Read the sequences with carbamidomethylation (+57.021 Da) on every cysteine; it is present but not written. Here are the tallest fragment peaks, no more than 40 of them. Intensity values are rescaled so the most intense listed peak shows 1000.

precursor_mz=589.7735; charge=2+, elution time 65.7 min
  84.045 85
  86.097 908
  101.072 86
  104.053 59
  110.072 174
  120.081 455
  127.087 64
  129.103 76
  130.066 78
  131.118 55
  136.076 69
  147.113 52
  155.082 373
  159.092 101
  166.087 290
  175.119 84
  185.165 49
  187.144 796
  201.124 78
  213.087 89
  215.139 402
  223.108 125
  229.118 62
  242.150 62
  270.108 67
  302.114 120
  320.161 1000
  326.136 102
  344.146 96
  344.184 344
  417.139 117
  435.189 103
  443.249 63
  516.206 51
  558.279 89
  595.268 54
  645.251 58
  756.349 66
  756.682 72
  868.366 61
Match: TIEVDWDPGF 99%
Modified residues: none; Elemental formula: C55H75N11O18; Calculated mass: 1177.5292 Da; Precursor mass error: +2.8 ppm; Bonds covered: 8 of 9; Protein match: Ribosome maturation factor RimM (rimM, Q7N799); Organism: Photorhabdus laumondii
Assigned peaks:
  84.045 85 "E-H2O immonium"
  86.097 908 "L/I immonium"
  101.072 86 "?"
  104.053 59 "?"
  110.072 174 "?"
  120.081 455 "F immonium"
  127.087 64 "internal PG-CO"
  129.103 76 "?"
  130.066 78 "?"
  131.118 55 "?"
  136.076 69 "?"
  147.113 52 "?"
  155.082 373 "internal PG"
  159.092 101 "W immonium"
  166.087 290 "y1"
  175.119 84 "?"
  185.165 49 "?"
  187.144 796 "a2"
  201.124 78 "internal EV-CO"
  213.087 89 "internal DP"
  215.139 402 "b2"
  223.108 125 "y2"
  229.118 62 "internal EV"
  242.150 62 "?"
  270.108 67 "internal DPG"
  302.114 120 "internal DW"
  320.161 1000 "y3"
  326.136 102 "internal EVD-H2O"
  344.146 96 "internal EVD"
  344.184 344 "b3"
  417.139 117 "internal DWD"
  435.189 103 "y4"
  443.249 63 "b4"
  516.206 51 "internal VDWD"
  558.279 89 "b5"
  595.268 54 "?"
  645.251 58 "?"
  756.349 66 "?"
  756.682 72 "?"
  868.366 61 "?"

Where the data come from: The biological source of the sample is Photorhabdus laumondii. Cell pellets lysed in deoxycholate buffer, reduced with TCEP, alkylated with chloroacetamide, trypsin digested, desalted on C18 spin columns; nanoLC C18 30 min gradient on Q Exactive Plus, label-free quantification. Digestion: trypsin.